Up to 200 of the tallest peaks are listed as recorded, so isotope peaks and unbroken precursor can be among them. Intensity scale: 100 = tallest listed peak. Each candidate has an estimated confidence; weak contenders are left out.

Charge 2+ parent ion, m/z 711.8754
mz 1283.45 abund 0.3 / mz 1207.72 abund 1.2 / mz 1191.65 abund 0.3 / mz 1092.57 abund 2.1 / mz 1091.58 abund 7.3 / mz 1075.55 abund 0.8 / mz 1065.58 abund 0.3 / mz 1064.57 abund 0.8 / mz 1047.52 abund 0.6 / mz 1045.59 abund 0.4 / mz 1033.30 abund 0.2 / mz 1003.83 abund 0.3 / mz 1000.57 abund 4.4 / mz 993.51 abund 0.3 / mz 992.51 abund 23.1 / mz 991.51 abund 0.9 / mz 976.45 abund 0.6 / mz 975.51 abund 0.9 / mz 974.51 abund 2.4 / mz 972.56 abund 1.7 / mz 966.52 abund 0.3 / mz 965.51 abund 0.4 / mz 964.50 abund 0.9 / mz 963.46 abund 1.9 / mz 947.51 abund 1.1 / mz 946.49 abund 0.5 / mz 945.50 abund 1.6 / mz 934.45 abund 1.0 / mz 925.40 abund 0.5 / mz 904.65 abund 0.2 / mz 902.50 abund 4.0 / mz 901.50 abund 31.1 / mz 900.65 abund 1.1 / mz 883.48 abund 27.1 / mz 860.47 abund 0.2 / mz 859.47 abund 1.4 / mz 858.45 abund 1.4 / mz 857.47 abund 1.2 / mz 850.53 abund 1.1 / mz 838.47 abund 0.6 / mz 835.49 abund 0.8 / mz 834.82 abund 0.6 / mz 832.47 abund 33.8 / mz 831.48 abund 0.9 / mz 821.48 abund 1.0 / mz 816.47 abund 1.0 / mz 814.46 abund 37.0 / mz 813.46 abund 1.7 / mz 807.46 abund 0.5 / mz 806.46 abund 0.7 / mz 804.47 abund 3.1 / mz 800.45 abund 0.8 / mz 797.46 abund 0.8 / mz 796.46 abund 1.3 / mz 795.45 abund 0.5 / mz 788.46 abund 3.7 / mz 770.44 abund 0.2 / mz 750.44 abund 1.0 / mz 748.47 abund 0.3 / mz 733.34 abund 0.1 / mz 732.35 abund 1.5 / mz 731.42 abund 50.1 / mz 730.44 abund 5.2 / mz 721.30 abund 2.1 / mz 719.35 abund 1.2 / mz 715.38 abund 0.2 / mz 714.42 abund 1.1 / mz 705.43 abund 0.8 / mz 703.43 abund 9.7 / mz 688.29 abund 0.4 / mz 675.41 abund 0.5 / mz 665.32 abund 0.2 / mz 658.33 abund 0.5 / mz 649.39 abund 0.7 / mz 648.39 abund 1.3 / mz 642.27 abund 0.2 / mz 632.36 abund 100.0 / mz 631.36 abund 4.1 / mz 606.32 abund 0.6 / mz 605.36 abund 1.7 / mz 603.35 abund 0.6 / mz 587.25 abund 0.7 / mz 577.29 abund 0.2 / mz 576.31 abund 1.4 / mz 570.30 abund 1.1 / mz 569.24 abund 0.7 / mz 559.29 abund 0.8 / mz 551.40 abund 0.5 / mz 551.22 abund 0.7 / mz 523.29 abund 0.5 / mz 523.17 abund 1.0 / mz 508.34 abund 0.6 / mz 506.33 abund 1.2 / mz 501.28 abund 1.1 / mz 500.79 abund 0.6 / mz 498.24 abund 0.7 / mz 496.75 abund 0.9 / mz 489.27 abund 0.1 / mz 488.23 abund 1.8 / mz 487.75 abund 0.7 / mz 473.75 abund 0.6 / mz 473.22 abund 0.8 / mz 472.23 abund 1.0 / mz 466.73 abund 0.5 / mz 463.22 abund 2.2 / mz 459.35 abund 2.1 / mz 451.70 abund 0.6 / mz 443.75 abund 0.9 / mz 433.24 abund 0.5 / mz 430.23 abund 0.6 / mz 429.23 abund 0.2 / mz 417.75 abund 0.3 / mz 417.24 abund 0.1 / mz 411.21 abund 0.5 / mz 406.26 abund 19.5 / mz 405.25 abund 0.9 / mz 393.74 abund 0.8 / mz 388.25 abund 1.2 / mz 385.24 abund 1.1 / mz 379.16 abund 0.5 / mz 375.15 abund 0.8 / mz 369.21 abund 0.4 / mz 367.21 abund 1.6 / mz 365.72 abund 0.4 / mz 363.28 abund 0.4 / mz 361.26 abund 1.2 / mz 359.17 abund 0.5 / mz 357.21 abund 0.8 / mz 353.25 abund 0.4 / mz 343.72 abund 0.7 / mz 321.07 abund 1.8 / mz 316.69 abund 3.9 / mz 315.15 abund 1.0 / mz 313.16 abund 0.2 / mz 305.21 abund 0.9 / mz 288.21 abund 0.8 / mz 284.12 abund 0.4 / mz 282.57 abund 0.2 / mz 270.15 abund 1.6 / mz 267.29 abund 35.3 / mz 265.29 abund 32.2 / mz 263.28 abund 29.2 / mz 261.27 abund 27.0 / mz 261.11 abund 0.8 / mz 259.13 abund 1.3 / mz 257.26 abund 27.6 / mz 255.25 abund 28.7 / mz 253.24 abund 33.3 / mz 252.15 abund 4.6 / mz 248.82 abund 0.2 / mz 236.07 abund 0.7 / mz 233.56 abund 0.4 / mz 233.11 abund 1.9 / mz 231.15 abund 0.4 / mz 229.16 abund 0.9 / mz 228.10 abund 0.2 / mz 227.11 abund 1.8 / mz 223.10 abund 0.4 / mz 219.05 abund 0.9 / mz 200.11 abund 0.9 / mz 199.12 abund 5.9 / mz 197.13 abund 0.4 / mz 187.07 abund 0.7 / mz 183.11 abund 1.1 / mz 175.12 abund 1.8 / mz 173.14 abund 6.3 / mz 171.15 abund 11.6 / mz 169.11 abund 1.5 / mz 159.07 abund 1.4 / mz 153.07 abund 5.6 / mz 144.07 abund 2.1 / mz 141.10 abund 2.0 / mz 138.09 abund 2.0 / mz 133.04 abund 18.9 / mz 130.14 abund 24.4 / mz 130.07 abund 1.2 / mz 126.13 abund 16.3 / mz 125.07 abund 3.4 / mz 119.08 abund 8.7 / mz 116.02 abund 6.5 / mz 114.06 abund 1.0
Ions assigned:
| m/z | ion |
|---|---|
| 233.11 | y_2 |
| 406.26 | b_1 |
| 632.36 | b_3 |
| 731.42 | b_4 |
| 832.47 | b_5 |
| 992.51 | b_6 |
| 1091.58 | b_7 |
| 814.46 | b_5-H2O |
| 703.43 | a_4 |
| 964.50 | a_6 |
| 587.25 | int(PEVTC[Carbamidomethyl]) |
| 133.04 | imm. C(cam) |
| 305.21 | intact tag |
| 126.13 | reporter ion |
| 130.14 | reporter ion |
| 965.51 | a_6 isotope |
| 966.52 | a_6 2nd isotope |
| 993.51 | b_6 isotope |
| 1092.57 | b_7 isotope |
Assignment: [TMTpro]-TPEVTC[Carbamidomethyl]VVVD
Est. probability: 99%
Monoisotopic mass: 1421.7397 Da | Precursor error: -2.4 ppm

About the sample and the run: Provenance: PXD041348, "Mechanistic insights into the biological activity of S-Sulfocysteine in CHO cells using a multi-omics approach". Species of origin: Cricetulus griseus. Experimental condition: run type: fraction series; strain: CHO-K1 GS; material: cells; extract: tryptic peptides, high pH reversed-phase fraction; fraction: fraction 1. Peptides were produced with trypsin as the protease. MS used: timsTOF Pro.